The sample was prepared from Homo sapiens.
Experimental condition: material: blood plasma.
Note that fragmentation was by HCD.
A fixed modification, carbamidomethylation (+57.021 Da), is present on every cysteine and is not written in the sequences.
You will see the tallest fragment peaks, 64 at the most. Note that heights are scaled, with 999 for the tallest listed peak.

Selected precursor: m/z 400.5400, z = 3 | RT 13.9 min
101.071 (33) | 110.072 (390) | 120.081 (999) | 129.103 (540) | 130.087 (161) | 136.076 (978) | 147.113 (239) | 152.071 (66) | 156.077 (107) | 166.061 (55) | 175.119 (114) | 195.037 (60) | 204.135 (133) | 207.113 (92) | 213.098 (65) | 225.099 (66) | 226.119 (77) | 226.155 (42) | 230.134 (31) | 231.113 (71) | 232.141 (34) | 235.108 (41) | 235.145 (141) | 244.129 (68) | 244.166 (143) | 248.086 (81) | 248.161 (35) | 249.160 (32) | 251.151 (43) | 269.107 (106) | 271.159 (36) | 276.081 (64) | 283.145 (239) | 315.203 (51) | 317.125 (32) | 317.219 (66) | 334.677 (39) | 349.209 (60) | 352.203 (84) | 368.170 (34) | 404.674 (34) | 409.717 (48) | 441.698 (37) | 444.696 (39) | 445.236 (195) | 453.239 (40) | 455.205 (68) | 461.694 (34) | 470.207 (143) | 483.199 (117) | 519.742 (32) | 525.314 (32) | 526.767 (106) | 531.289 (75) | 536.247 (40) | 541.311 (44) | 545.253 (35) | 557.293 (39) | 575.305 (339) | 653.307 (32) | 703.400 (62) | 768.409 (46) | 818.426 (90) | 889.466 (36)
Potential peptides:
1. FYADKPETTK (90%)
Monoisotopic mass: 1198.5870 Da
Error: +9.3 ppm
Source protein: Alpha-1-acid glycoprotein 2 (ORM2, P19652)
Position in protein: 144-153
Taxon: Homo sapiens
Residues whose order the peaks leave open: P6-E7
Peak identities: 147.113 -> y1 | 248.161 -> y2 | 349.209 -> y3 | 575.305 -> y5 | 703.400 -> y6 | 352.203 -> y6++ | 818.426 -> y7 | 409.717 -> y7++ | 889.466 -> y8 | 445.236 -> y8++ | 526.767 -> y9++ | 129.103 -> y1-H2O | 130.087 -> y1-NH3 | 231.113 -> y4-NH3++ | 557.293 -> y5-H2O | 283.145 -> a2 | 207.113 -> int. YA-CO | 226.155 -> int. KP | 235.108 -> int. YA | 244.129 -> int. DK | 120.081 -> immonium F | 136.076 -> immonium Y